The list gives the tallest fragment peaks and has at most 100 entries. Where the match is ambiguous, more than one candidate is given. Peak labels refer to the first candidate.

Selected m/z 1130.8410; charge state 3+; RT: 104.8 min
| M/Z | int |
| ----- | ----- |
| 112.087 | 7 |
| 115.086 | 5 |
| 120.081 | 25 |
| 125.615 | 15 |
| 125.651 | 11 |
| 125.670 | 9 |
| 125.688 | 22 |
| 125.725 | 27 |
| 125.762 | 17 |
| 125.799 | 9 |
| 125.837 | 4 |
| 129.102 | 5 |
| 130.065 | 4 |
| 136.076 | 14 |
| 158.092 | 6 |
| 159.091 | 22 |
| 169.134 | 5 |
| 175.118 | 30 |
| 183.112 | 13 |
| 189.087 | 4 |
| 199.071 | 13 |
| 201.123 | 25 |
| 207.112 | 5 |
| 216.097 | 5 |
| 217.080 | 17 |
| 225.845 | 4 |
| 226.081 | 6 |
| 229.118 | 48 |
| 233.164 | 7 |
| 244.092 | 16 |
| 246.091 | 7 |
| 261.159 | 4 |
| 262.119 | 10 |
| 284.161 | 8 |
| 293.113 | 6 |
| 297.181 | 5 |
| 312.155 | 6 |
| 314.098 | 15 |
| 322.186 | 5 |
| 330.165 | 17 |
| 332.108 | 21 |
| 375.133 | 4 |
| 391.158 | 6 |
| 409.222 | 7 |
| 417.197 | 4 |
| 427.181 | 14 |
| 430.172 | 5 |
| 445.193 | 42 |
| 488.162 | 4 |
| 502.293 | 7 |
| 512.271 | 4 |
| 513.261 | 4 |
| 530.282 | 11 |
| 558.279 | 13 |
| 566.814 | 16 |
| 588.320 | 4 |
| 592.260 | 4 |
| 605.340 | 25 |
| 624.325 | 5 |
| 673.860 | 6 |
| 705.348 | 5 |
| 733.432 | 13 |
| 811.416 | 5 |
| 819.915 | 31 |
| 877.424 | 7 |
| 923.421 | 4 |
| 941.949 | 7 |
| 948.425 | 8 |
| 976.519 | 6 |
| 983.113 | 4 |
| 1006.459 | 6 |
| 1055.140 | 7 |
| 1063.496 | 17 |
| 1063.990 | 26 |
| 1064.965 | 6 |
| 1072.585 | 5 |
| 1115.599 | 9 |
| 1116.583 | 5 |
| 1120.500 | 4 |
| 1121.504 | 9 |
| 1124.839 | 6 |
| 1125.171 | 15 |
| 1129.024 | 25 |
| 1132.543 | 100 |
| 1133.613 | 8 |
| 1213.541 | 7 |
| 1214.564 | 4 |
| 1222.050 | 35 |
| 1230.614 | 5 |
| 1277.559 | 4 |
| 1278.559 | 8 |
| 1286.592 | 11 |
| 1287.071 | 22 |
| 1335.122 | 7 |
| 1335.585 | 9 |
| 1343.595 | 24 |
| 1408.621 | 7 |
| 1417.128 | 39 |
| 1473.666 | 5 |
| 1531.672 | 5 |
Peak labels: Imm-R-17 at 112.09 | Imm-F at 120.08 | Imm-Y at 136.08 | y1-17 at 158.09 | Imm-W at 159.09 | y1 at 175.12 | internal DT-28 at 189.09 | internal DT-18 at 199.07 | a2 at 201.12 | internal NE-28 at 216.10 | internal DT at 217.08 | internal NE-18 at 226.08 | b2 at 229.12 | internal IF-28 at 233.16 | internal NE at 244.09 | internal MN at 246.09 | internal IF at 261.16 | internal FN at 262.12 | internal PVS at 284.16 | internal YE at 293.11 | b3-18 at 312.16 | internal DTD-18 at 314.10 | y2 at 322.19 | b3 at 330.17 | internal DTD at 332.11 | internal MNE at 375.13 | internal FNE at 391.16 | y3 at 409.22 | a4 at 417.20 | b4-18 at 427.18 | internal NEW at 430.17 | b4 at 445.19 | internal NEED at 488.16 | y8(2+) at 502.29 | a5 at 530.28 | b5 at 558.28 | y9(2+) at 566.81 | y5-17 at 588.32 | y5 at 605.34 | y10(2+) at 624.33 | y11(2+) at 673.86 | b6 at 705.35 | y6 at 733.43 | y13(2+) at 819.92 | y14(2+) at 877.42 | y15(2+) at 941.95 | b8 at 948.43 | y16(2+) at 1006.46 | y17(2+) at 1063.50 | y17(2+)+i at 1063.99 | y9-17 at 1115.60 | y18-17(2+) at 1120.50 | prec-18(3+) at 1124.84 | prec-17(3+) at 1125.17 | y19-17(2+) at 1213.54 | y19(2+) at 1222.05 | y10-17 at 1230.61 | y20-18(2+) at 1277.56 | y21(2+) at 1343.60 | y22-17(2+) at 1408.62 | y22(2+) at 1417.13 | y23(2+) at 1473.67
Interpretation: LDTDIFNEWMNEEDYEVDENRKPVSFR - 99%
Modifications: none
Calculated mass: 3389.5147 Da
Precursor error: -4.0 ppm
Backbone bonds with an ion: 20 of 26
Source protein: SWI/SNF complex subunit SMARCC1 (SMARCC1, Q92922)
Protein positions: 271-297
Protein's organism: Homo sapiens
Order taken from the database: L1-D2, N7-E8, W9-M10, Y15-E16, N20-R21, P23-V24

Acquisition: Organism(s): Homo sapiens. Structural study of the recombinant 13-subunit human PBAF chromatin remodeling complex bound to an in vitro acetylated nucleosome in the ADP-BeF3 state. Cross-linking mass spectrometry of the PBAF-nucleosome complex supported cryo-EM model building; the three runs are repeat injections of one cross-linked sample. Recorded for this sample: strain: Expi293F; material: purified recombinant PBAF complex bound to acetylated nucleosome; treatment: DSS cross-linking with ADP-BeF3. Peptides were produced with trypsin as the protease. The fragmentation method was HCD, and the measurements were made on Q Exactive.